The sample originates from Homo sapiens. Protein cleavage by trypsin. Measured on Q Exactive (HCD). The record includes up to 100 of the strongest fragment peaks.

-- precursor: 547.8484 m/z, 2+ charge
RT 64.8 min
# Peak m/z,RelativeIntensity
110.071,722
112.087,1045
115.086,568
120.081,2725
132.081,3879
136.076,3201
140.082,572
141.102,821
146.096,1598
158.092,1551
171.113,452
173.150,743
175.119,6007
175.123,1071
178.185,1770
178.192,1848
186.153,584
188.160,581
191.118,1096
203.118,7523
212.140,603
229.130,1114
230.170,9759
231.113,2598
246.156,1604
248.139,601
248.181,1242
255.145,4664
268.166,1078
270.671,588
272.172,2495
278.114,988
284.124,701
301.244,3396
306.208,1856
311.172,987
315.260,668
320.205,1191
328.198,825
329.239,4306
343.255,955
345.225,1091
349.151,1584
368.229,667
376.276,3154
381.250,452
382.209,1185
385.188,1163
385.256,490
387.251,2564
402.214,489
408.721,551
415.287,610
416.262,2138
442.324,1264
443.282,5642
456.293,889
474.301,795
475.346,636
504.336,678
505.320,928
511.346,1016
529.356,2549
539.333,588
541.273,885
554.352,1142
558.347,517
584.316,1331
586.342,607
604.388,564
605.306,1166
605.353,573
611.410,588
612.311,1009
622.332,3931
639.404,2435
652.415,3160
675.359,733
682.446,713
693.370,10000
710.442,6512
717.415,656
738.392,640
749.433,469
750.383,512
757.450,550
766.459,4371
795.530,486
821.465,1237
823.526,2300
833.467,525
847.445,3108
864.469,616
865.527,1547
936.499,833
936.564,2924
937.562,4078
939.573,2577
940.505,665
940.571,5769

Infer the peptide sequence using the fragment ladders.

Precursor neutral mass is 1093.682 Da (m/z 547.8484, charge state 2+).

Here is the y series, read from the C-terminus and starting from water plus a proton (19.018):
y1 175.119: +156.101 = R
y2 272.172: +97.053 = P
y3 385.256: +113.084 = L/I
y4 456.293: +71.037 = A
y6 652.415: +196.122 = a gap, perhaps P + V
y7 766.459: +114.044 = N
MH+ - last y ion: 328.23 = V with the terminal +229.16

In the b series, reading runs from the N-terminus and begins at a proton (1.007):
b1 329.239: +328.232 = V with the terminal +229.16
b2 443.282: +114.043 = N
b4 639.404: +196.122 = a gap, perhaps P + V
b5 710.442: +71.038 = A
b6 823.526: +113.084 = L/I
Spacing between the final b ion and MH+ minus water: 253.15 = a gap, perhaps P + R

What the steps support is (+229.16)-VN[196.122]ALPR; they leave the rest open. I and L are not distinguished.

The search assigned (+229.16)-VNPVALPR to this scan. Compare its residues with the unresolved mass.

196.122: PV, 196.121 by calculation
Its calculated mass is 1093.681 Da, and the precursor gives 1093.682.

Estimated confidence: 0.99
Annotation: whole tag (230.170), b_5 (710.442), y_1 (175.119), b_2 (443.282), y_2-NH3 (255.145), y_7 (766.459), b_1 (329.239), a_1 (301.244), y_6 (652.415), y_2 (272.172), b_4 (639.404), b_6 (823.526), y_1-NH3 (158.092), int NPVA (382.209), int PVA (268.166), imm(R-NH3) (112.087), int NPV (311.172), y_4 (456.293), a_5 (682.446), y_3-NH3 (368.229), a_2 (415.287), p-NH3++ (539.333), a_4 (611.410), y_3 (385.256), a_6 (795.530), y_7-NH3 (749.433), int PVAL (381.250)